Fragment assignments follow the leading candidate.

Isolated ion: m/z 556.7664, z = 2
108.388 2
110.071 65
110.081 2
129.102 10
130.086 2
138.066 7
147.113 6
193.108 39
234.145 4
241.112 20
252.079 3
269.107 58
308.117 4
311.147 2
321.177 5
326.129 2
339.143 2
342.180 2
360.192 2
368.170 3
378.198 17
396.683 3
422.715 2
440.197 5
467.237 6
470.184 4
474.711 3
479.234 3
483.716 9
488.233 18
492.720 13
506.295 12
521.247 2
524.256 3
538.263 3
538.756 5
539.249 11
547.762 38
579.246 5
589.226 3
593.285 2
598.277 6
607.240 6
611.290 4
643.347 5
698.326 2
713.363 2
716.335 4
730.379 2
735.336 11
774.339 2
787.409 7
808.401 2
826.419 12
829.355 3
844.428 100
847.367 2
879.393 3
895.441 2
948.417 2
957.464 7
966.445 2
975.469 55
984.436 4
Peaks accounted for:
110.071,imm. H
129.102,y(1)-H2O
130.086,y(1)-NH3
147.113,y(1)
234.145,y(2)
241.112,a(2)
269.107,b(2)
308.117,b(3)-H2O
321.177,y(3)
326.129,b(3)
339.143,internal GGSH
360.192,y(4)-H2O
368.170,b(7)^2
378.198,y(4)
396.683,b(8)^2
422.715,y(9)^2
440.197,b(9)^2
470.184,b(5)
474.711,b(10)-H2O^2
479.234,y(10)-H2O^2
483.716,b(10)^2
488.233,y(10)^2
506.295,y(5)
547.762,parent-H2O^2
579.246,a(6)
589.226,b(6)-H2O
607.240,b(6)
643.347,y(6)
713.363,y(7)-NH3
730.379,y(7)
735.336,b(7)
774.339,b(8)-H2O
787.409,y(8)
826.419,y(9)-H2O
844.428,y(9)
879.393,b(9)
948.417,b(10)-H2O
957.464,y(10)-H2O
975.469,y(10)
Sequence: HMGGSHKGSSK 99%
Mods: none | Formula: C44H73N17O15S | Theoretical neutral mass: 1111.5193 Da | Precursor error: -0.9 ppm | Bond coverage: 10 of 10 | Source protein: Uncharacterized protein (CXT95_01455, A0A2N8IXS5) | Residues: 19-29 | Measured neutral mass: 1111.518 Da | Order not shown by the fragments: none

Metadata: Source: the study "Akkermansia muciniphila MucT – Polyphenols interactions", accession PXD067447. Origin (species): Akkermansia muciniphila ATCC BAA-835. Recorded for this sample: strain: MucT (ATCC BAA-835); material: cells; medium: basal medium; treatment: vehicle control; time: 21 h. Digestion of the proteins employed trypsin. MS instrument: Orbitrap Exploris 480 | fragmentation: HCD.